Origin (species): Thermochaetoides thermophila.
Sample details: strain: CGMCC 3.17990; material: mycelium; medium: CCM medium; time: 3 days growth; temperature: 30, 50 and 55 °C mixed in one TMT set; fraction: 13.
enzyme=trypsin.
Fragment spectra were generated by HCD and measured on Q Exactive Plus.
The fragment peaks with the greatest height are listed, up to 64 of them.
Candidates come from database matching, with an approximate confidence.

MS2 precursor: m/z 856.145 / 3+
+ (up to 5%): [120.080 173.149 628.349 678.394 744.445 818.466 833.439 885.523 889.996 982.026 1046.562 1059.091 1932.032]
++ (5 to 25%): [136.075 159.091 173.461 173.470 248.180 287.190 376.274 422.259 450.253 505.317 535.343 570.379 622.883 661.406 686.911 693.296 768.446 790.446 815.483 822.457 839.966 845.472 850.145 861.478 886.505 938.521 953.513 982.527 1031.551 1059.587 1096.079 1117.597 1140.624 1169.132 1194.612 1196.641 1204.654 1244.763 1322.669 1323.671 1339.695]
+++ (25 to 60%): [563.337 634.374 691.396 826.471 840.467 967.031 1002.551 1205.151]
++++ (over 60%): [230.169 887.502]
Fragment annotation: 376.274 [y1 +K(+229.16)]; 505.317 [y2 +E]; 661.406 [y4 +GV]; 790.446 [y5 +E]; 887.502 [y6 +P]; 1244.763 [y7 +K(+229.16)]; 622.883 [y7^2]; 686.911 [y8^2 +Q]; 768.446 [y9^2 +Y]; 861.478 [y10^2 +W]; 889.996 [y11^2 +G]; 938.521 [y12^2 +P]; 967.031 [y13^2 +G]; 1002.551 [y14^2 +A]; 1059.091 [y15^2 +I]; 1140.624 [y16^2 +Y]; 287.190 [b1 +(+229.16)-G]; 450.253 [b2 +Y]; 563.337 [b3 +I]; 634.374 [b4 +A]; 691.396 [b5 +G]; 845.472 [b7 +PG]; 1031.551 [b8 +W]; 1194.612 [b9 +Y]; 1322.669 [b10 +Q]; 840.467 [b11^2 +K(+229.16)]; 953.513 [b13^2 +PE]; 982.026 [b14^2 +G]; 1096.079 [b16^2 +VE]; 678.394 [y8-17^2]; 422.259 [a2]; 535.343 [a3]; 850.145 [prec-18^3]; 136.075 [Imm-Y]; 159.091 [Imm-W]; 230.169 [intact tag]; 982.527 [b14^2 13C]; 1059.587 [y15^2 13C]; 1323.671 [b10 13C]
Leading candidate: (+229.16)-GYIAGPGWYQK(+229.16)PEGVEK(+229.16) (near certain)
Mods: a TMT 6/10/11-plex tag on the N-terminus, a TMT 6/10/11-plex tag on K11 and a TMT 6/10/11-plex tag on K17
Elemental formula: C112[13C]12H187N24[15N]3O31
Share of listed intensity explained: 73%
Cleavages seen: 16 of 16
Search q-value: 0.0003
Source protein: Homoaconitase, mitochondrial (CTHT_0069590, G0SHD0)
Protein positions: 523-539
Neutral mass: 2565.413 Da